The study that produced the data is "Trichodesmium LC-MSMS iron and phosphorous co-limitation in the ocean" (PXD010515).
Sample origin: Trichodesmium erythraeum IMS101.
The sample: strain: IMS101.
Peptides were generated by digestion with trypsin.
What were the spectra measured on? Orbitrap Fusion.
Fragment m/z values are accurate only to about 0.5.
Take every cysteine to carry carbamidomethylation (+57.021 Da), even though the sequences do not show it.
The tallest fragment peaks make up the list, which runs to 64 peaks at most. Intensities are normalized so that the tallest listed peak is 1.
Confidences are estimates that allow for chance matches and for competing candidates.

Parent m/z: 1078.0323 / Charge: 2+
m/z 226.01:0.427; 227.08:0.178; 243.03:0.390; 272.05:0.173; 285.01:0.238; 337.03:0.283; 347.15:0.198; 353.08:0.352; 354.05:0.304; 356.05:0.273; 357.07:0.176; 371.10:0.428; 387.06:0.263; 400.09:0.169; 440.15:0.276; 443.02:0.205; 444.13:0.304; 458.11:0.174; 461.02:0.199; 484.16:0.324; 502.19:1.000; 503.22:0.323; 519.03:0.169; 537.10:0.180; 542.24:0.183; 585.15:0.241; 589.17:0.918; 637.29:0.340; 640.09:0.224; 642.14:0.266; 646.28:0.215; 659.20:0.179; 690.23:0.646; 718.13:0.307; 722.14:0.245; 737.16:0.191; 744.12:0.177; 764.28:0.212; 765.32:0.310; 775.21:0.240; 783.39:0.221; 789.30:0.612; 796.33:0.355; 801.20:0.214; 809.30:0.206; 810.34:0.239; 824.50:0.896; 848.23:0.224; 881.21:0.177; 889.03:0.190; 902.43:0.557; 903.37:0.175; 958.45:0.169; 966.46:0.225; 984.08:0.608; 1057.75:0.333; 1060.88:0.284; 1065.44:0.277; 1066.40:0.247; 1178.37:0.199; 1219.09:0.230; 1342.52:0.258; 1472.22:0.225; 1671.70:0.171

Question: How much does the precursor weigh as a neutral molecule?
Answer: It comes to 2154.050 Da, via (m/z − 1.00728) × 2.

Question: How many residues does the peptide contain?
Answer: Number of residues: 18.

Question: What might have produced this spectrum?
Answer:
* NQQLQDSYLYLVTSPEEK (very high, 99%)

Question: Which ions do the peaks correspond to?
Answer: 502.19 is y4 | 589.17 is y5 | 690.23 is y6 | 789.30 is y7 | 902.43 is y8 | 371.10 is b3 | 226.01 is b2-17 | 243.03 is b2 | 796.33 is b7-18 | 353.08 is b3-18 | 484.16 is b4 | 503.22 is y4 iso1 | 1065.44 is y9 | 387.06 is y3-18 | 903.37 is y8 iso1 | 1671.70 is y14

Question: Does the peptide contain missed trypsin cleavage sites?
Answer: No, none.

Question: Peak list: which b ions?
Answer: b2, b3 and b4.

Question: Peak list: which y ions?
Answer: y4, y5, y6, y7, y8, y9 and y14.

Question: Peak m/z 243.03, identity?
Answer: The peak at m/z 243.03 is the ion b2, which here means the first 2 residues (NQ), charge 1+.